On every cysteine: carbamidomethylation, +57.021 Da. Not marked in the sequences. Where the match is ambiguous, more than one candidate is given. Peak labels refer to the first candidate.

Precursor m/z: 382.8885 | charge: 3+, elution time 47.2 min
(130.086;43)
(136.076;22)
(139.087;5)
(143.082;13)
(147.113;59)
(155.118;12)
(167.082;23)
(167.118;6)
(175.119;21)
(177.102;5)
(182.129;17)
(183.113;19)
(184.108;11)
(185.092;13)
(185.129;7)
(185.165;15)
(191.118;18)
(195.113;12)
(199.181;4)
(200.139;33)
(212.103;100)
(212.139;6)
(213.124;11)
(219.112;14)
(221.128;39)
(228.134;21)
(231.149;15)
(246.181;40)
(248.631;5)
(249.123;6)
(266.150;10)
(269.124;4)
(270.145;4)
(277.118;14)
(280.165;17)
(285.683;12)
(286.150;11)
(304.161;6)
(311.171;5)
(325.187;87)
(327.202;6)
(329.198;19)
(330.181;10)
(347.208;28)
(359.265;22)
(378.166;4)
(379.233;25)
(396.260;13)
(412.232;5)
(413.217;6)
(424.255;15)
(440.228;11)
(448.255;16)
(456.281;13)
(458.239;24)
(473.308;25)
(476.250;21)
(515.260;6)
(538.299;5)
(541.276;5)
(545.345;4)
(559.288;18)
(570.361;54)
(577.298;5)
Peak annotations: 130.086 is y1-NH3+, 147.113 is y1+, 182.129 is b2-H2O+, 183.113 is b2-NH3+, 184.108 is internal-PN-CO, 191.118 is internal-AF-CO, 200.139 is b2+, 212.103 is internal-PN, 219.112 is internal-AF, 228.134 is internal-NL, 246.181 is y2+, 249.123 is internal-FE-CO, 277.118 is internal-FE, 285.683 is y5++, 325.187 is internal-PNL, 327.202 is y6-H2O++, 329.198 is b3-H2O+, 330.181 is b3-NH3+, 347.208 is b3+, 359.265 is y3+, 378.166 is internal-FET, 424.255 is internal-PNLV, 448.255 is a4+, 456.281 is y4-NH3+, 458.239 is b4-H2O+, 473.308 is y4+, 476.250 is b4+, 559.288 is b5-H2O+, 570.361 is y5+, 577.298 is b5+
Call: KAFETPNLVK (secure)
Modified residues: none; Molecular formula: C53H87N13O15; Precursor mass error: -0.7 ppm; Explained intensity: 68%; Backbone bonds with an ion: 8 of 9; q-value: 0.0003; From protein: 5'-methylthioadenosine/S-adenosylhomocysteine nucleosidase (KK1_019578, A0A151TD53); Location: 155-164; Protein's organism: Cajanus cajan; Neutral mass: 1145.644 Da; Residues whose order the peaks leave open: K1-A2

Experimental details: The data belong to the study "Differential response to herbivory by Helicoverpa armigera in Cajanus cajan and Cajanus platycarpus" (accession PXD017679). The sample was obtained from Cajanus cajan. Recorded for this sample: material: leaf. Protease: trypsin. Mass spectrometer used: Q Exactive HF.